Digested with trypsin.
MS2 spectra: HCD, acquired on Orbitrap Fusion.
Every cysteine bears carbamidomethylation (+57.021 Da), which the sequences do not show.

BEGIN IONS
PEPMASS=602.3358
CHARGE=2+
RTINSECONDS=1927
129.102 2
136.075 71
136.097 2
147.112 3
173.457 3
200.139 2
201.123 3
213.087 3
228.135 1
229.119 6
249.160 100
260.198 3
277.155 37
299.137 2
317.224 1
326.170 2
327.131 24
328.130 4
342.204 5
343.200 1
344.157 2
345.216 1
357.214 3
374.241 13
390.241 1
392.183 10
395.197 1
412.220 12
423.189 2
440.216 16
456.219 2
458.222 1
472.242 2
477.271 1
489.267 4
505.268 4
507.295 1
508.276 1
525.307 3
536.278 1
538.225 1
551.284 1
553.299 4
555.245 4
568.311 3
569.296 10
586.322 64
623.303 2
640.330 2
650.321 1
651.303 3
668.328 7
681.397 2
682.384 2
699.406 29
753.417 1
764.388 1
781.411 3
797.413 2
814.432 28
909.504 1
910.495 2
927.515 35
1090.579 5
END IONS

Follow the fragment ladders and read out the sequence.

In neutral form, the 2+ precursor at m/z 602.3358 has a mass of 1202.657 Da.

y ladder (C-terminus first), start = water + proton (19.018):
y1 147.112: +128.094 = K
y2 260.198: +113.086 = L/I
y3 374.241: +114.043 = N
y4 489.267: +115.026 = D
y5 586.322: +97.055 = P
y6 699.406: +113.084 = L/I
y7 814.432: +115.026 = D
y8 927.515: +113.083 = L/I
y9 1090.579: +163.064 = Y
Spacing between the final y ion and MH+: 113.09 = L/I

From a start of one proton (1.007), the b ions read from the N-terminal end:
b2 277.155: +276.148 = perhaps L/I + Y (order unknown)
b3 390.241: +113.086 = L/I
b4 505.268: +115.027 = D

The matching sequence is LYLDLPDNIK, which has a calculated mass of 1202.655 Da. The ladders do not distinguish L from I.

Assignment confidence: 0.99
Marked peaks: 129.102 y1-H2O | 136.075 immonium Y | 147.112 y1 | 200.139 int. NI-CO | 201.123 int. LD-CO | 213.087 int. PD | 228.135 int. NI | 229.119 int. LD | 249.160 a2 | 260.198 y2 | 277.155 b2 | 326.170 int. DLP | 327.131 int. PDN | 342.204 int. LDL | 357.214 y3-NH3 | 374.241 y3 | 390.241 b3 | 392.183 int. YLD | 440.216 int. LPDN | 472.242 y4-NH3 | 477.271 a4 | 489.267 y4 | 505.268 b4 | 568.311 y5-H2O | 569.296 y5-NH3 | 586.322 y5 | 681.397 y6-H2O | 682.384 y6-NH3 | 699.406 y6 | 797.413 y7-NH3 | 814.432 y7 | 909.504 y8-H2O | 910.495 y8-NH3 | 927.515 y8 | 1090.579 y9